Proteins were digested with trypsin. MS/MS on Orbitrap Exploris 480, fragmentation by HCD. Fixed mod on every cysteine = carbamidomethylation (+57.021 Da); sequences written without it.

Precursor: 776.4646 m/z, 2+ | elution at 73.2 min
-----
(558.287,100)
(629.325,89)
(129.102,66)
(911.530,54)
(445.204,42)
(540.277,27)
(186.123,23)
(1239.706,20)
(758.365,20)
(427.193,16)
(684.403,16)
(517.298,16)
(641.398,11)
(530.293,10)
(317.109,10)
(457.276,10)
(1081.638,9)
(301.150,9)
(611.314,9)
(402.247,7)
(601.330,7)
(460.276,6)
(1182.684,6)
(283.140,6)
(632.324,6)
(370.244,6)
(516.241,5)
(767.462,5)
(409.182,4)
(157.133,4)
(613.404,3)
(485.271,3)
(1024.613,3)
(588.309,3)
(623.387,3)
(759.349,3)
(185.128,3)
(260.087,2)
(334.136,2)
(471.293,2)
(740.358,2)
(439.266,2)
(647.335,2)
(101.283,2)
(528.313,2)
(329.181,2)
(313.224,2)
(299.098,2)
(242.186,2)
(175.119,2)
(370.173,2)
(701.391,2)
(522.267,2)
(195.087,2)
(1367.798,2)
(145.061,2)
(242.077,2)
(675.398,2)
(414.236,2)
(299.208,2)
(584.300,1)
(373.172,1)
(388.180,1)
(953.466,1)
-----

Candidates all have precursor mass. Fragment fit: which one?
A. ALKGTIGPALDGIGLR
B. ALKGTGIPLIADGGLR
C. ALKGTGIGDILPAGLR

Pick B, ALKGTGIPLIADGGLR.

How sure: almost certain, 99%
Assigned peaks:
* 911.530 = y9
* 1239.706 = y13
* 684.403 = y14++
* 641.398 = b7
* 1081.638 = y11
* 402.247 = y4
* 1182.684 = y12
* 370.244 = b4
* 767.462 = p-H2O++
* 157.133 = a2
* 613.404 = a7
* 1024.613 = y10
* 588.309 = y6
* 623.387 = b7-H2O
* 185.128 = b2
* 471.293 = b5
* 528.313 = b6
* 329.181 = GTGI internal
* 313.224 = b3
* 175.119 = y1
* 701.391 = y7
* 1367.798 = y14
* 675.398 = y14-H2O++
* 299.208 = LKG internal